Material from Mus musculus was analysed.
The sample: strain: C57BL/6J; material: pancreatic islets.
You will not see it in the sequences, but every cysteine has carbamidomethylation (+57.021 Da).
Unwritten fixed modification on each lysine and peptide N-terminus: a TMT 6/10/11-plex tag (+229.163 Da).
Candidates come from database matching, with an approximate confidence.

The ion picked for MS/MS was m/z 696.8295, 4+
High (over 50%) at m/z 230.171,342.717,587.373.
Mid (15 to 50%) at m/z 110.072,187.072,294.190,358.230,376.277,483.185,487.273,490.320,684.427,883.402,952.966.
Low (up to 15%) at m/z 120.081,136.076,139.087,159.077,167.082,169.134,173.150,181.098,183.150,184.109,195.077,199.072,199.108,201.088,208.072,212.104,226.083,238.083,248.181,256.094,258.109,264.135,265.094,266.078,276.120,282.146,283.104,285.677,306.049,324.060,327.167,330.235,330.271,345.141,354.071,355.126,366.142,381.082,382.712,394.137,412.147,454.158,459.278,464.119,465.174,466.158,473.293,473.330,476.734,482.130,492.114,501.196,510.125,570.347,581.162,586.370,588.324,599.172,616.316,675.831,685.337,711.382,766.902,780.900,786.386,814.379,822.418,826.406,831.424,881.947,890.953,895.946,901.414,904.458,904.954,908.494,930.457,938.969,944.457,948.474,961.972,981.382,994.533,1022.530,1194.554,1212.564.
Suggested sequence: QEES[+79.9663]ES[+79.9663]PVDRPLTENPPNK 50% / QEES[+79.9663]ESPVDRPLT[+79.9663]ENPPNK 30% / QEESES[+79.9663]PVDRPLT[+79.9663]ENPPNK 20%
Localization is not certain.
Source protein: SRSF protein kinase 1 (Srpk1, O70551)
Organism: Mus musculus
Neutral mass: 2783.289 Da
Labelled peaks (top candidate): 376.277 (y1), 490.320 (y2), 587.373 (y3), 294.190 (y3 2+), 684.427 (y4), 342.717 (y4 2+), 358.230 (b1), 487.273 (b2), 616.316 (b3), 473.293 (y2-NH3), 570.347 (y3-NH3), 285.677 (y3-NH3 2+), 685.337 (b4-H3PO4), 814.379 (b5-H3PO4), 981.382 (b6-H3PO4), 330.235 (a1), 459.278 (a2), 588.324 (a3), 345.141 (int(TEN)), 230.171 (intact tag)